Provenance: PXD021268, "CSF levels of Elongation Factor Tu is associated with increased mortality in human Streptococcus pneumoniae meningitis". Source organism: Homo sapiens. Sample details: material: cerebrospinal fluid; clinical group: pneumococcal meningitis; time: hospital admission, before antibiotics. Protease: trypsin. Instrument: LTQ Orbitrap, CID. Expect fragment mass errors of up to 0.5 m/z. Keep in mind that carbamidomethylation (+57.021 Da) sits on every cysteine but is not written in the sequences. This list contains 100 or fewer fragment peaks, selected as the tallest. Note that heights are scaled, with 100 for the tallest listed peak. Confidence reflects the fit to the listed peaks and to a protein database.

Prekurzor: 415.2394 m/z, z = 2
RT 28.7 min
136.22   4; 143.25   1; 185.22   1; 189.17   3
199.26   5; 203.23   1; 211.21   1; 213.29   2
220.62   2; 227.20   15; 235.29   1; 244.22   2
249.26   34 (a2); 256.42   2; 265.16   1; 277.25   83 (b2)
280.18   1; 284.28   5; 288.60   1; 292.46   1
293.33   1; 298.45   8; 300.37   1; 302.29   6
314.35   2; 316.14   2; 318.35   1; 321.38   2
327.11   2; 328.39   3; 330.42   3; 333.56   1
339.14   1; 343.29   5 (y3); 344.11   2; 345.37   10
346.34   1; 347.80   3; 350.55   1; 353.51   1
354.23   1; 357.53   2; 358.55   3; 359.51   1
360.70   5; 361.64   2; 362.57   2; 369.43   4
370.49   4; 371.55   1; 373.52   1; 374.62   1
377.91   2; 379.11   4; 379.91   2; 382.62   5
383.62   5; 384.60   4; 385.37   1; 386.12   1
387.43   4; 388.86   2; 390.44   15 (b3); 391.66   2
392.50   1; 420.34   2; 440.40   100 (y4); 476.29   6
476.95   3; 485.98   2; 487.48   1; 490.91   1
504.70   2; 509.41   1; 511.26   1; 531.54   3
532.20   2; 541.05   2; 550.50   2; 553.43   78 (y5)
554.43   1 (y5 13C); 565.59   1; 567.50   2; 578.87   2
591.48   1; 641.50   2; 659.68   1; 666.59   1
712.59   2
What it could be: {"YLLPPAR": "medium, 80%"}
Measured neutral mass: 828.464 Da